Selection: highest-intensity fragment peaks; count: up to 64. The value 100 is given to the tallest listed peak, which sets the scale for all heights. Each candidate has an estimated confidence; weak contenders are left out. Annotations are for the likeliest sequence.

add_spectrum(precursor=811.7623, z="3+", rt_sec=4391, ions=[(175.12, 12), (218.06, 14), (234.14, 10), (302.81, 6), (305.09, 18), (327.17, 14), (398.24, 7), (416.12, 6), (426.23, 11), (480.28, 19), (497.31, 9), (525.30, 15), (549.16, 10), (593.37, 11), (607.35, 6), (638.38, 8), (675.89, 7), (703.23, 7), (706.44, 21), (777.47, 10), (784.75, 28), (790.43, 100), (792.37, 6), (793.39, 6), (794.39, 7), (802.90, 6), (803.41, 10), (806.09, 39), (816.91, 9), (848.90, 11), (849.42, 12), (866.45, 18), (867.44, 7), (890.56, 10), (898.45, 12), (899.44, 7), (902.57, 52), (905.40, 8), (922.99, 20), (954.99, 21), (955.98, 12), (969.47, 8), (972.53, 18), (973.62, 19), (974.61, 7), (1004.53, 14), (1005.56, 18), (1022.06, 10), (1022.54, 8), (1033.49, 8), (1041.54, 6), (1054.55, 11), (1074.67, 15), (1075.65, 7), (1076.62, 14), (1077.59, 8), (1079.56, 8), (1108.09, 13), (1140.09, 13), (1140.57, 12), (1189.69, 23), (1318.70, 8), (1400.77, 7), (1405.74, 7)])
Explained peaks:
  175.12 y1 +R
  607.35 y5
  777.47 y7 +AV
  1005.56 y9 +DL
  1076.62 y10 +A
  1189.69 y11 +L
  1400.77 y13 +PN
  905.40 b8
  1033.49 b9 +K
  790.43 parent-CH4SO^3
  806.09 parent-NH3^3
Candidate: DRPFM[Oxidation]GGQKPNLADLAVYGVLR
Assignment confidence: 90%
Modified residues: oxidation on M5
Molecular formula: C108H173N31O31S
Monoisotopic mass: 2432.2634 Da
Precursor error: +0.7 ppm
Intensity explained: 28%
Bonds covered: 8 of 21
Source protein: Prostaglandin E synthase 2 (Ptges2, Q8BWM0)
Residues: 320-341
Taxon: Mus musculus
Measured neutral mass: 2432.265 Da
Order taken from the database: D1-Q8, P10-N11, D14-L15, A16-V17, Y18-L21
Probably mixed in: C[Carbamidomethyl]GSEDTAPVIIFVSK [z=2] - b2 218.06, y2 234.14, b3 305.09, y4 480.28, b5 549.16, y5 593.37, y8 902.57

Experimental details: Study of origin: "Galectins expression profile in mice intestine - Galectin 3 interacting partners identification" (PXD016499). Organism(s): Mus musculus. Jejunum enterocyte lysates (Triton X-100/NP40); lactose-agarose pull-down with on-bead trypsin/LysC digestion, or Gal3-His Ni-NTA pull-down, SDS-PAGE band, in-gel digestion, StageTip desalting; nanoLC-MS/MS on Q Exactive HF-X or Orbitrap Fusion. Sample conditions: strain: C57BL/6; material: jejunum enterocytes. Peptides were generated by digestion with trypsin. The peptide ions were fragmented by HCD.